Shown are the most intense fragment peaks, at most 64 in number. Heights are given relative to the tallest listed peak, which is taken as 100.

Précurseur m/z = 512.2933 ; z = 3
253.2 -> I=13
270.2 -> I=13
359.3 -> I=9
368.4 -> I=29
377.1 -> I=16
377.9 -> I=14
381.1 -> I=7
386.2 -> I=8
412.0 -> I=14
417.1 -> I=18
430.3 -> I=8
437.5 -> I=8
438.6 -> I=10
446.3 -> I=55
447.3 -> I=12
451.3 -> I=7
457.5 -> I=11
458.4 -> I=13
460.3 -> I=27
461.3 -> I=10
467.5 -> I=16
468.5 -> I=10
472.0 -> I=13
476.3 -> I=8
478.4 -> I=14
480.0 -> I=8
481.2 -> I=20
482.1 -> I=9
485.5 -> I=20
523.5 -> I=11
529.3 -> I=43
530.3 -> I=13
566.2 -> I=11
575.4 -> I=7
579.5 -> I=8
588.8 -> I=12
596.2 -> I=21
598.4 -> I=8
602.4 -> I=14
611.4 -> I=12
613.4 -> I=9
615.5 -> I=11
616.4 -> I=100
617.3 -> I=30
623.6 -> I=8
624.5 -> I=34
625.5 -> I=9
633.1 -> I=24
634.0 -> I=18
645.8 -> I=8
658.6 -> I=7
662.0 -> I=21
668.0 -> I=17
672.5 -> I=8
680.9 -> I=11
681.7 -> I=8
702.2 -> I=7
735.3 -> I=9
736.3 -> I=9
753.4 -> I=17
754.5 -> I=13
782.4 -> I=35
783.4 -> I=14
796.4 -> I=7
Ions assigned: 359.3 is y3 | 529.3 is y5 | 616.4 is y6 | 753.4 is y7 | 377.1 is y7²⁺ | 596.2 is b5 | 782.4 is b6 | 460.3 is b7²⁺ | 588.8 is b10²⁺ | 624.5 is b11²⁺ | 680.9 is b12²⁺ | 253.2 is b2-NH3 | 451.3 is b7-H2O²⁺ | 270.2 is b2 or y2-H2O | 530.3 is y5 13C | 617.3 is y6 13C | 783.4 is b6 13C
Top hit: IRPQTWHSGIALR (confidence 99%)
Mods: none | Elemental formula: C69H111N23O17 | Calculated monoisotopic mass: 1533.8528 Da | Bond coverage: 7 of 12 | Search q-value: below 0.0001 | Organism: Homo sapiens

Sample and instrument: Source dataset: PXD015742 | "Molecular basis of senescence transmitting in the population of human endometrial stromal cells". Origin (species): Homo sapiens. Sample conditions: strain: endometrial stromal cells from menstrual blood; material: conditioned medium (secretome); treatment: untreated (young control); medium: serum-free DMEM/F12, 16 h conditioning. The proteins had been digested by trypsin. Acquisition instrument: LTQ Orbitrap Velos. MS2 resolution: low (0.5 m/z tolerance).